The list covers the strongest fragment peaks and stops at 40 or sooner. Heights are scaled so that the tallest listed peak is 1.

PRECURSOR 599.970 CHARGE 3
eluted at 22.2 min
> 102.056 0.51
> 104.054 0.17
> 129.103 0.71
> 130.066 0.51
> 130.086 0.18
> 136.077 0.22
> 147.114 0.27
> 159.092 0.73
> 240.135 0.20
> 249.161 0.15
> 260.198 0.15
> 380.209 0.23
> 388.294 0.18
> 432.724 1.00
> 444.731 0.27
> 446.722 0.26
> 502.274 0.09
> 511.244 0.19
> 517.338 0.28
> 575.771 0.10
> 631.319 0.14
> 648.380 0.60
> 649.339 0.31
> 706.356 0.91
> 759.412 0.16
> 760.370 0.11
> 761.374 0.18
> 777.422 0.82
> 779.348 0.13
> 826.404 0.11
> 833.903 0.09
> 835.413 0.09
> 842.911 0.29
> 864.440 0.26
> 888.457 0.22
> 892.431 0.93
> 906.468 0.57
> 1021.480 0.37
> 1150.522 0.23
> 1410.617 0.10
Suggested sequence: LYRSEGWEEMEKIK (very strong, 99%)
Elemental formula: C80H124N20O25S
Calculated mass: 1796.8767 Da
Explained intensity: 84%
Cleavages seen: 11 of 13
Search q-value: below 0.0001
Precursor neutral mass: 1796.888 Da
Stretches of unproven order: R3-E5
What each peak is: imm(E) at 102.056; imm(M) at 104.054; y1-H2O at 129.103; y1-NH3 at 130.086; imm(Y) at 136.077; y1 at 147.114; imm(W) at 159.092; a2 at 249.161; y2 at 260.198; y6-H2O++ at 380.209; y3 at 388.294; y7-H2O++ at 444.731; b7++ at 446.722; b4-H2O at 502.274; b8++ at 511.244; y4 at 517.338; b9++ at 575.771; b5-H2O at 631.319; y5 at 648.380; b5 at 649.339; b6 at 706.356; y6-H2O at 759.412; y12++ at 761.374; y6 at 777.422; b13++ at 826.404; y13-H2O++ at 833.903; y13++ at 842.911; a7 at 864.440; y7-H2O at 888.457; b7 at 892.431; y7 at 906.468; b8 at 1021.480; b9 at 1150.522; b11 at 1410.617

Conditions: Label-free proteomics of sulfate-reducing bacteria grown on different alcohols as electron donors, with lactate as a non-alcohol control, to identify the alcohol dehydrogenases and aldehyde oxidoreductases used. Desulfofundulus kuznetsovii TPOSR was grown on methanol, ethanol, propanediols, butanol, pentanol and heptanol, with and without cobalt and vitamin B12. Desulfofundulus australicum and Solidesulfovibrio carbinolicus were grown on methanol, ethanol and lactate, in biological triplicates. For digestion, trypsin was used. Data were collected with HCD fragmentation on Orbitrap Exploris 480.